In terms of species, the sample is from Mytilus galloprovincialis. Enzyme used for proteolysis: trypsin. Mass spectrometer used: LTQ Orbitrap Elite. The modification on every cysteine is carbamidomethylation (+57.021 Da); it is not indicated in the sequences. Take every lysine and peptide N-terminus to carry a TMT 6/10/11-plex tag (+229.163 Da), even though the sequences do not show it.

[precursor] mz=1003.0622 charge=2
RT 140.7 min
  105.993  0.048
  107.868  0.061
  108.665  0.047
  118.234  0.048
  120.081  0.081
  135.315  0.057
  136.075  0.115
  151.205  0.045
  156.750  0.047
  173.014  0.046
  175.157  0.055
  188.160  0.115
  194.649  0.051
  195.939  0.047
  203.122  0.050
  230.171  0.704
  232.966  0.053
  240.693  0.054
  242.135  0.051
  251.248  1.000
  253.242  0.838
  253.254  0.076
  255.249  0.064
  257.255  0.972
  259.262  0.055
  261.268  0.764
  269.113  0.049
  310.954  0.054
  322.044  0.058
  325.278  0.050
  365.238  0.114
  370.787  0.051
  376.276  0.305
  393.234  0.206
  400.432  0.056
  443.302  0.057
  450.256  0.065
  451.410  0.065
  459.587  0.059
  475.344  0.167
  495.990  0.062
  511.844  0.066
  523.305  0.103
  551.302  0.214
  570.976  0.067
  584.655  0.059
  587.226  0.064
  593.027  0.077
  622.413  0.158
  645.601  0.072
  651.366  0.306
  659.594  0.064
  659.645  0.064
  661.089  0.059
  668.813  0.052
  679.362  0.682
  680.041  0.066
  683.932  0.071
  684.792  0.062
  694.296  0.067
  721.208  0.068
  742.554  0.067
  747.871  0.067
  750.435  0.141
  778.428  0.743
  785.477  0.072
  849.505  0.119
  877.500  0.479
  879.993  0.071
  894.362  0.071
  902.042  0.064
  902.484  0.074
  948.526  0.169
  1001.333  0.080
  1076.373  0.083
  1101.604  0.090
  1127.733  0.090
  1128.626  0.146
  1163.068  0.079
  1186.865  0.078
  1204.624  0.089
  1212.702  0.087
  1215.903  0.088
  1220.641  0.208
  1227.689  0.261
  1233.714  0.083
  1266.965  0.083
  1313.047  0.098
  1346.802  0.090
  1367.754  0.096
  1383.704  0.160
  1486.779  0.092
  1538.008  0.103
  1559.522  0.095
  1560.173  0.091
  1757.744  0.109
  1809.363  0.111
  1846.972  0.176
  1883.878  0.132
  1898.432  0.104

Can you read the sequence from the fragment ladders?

From precursor m/z 1003.0622 and charge 2+, the neutral mass comes to 2004.110 Da.

Stepping through the y ions from the C-terminus, beginning from water plus a proton (19.018):
y1 376.276: +357.258 = K(+229.16)
y2 475.344: +99.068 = V
y3 622.413: +147.069 = F
y4 785.477: +163.064 = Y
y 1128.626: +343.149 = a gap (residues unknown)
y 1227.689: +99.063 = V
From the last y ion to the intact peptide (MH+): 777.43 = a gap (residues unknown)

b ladder, starting at 1.007 for a proton, read from the N-terminus:
b1 393.234: +392.227 = Y with the terminal +229.16
b2 450.256: +57.022 = G
b3 551.302: +101.046 = T
b4 679.362: +128.060 = Q
b5 778.428: +99.066 = V
b6 877.500: +99.072 = V
b7 948.526: +71.026 = A
b 1220.641: +272.115 = a gap (residues unknown)
b 1383.704: +163.063 = Y
Last b -> MH+ - H2O (whole peptide): 603.40 = a gap (residues unknown)

What the steps support is YGTQVVA<gap 272.115>YFVK; they leave the rest open.

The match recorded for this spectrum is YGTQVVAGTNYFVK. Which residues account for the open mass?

- GTN: calculated 272.112, observed 272.115
The whole peptide comes to 2004.109 Da, against 2004.110 measured.

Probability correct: 99%
What each peak is: 376.28: y1; 475.34: y2; 622.41: y3; 785.48: y4; 1128.63: y8; 1227.69: y9; 393.23: b1; 450.26: b2; 551.30: b3; 679.36: b4; 778.43: b5; 877.50: b6; 948.53: b7; 1220.64: b10; 1383.70: b11; 365.24: a1; 523.31: a3; 651.37: a4; 750.44: a5; 849.51: a6; 120.08: Imm-F; 136.08: Imm-Y; 230.17: tag ion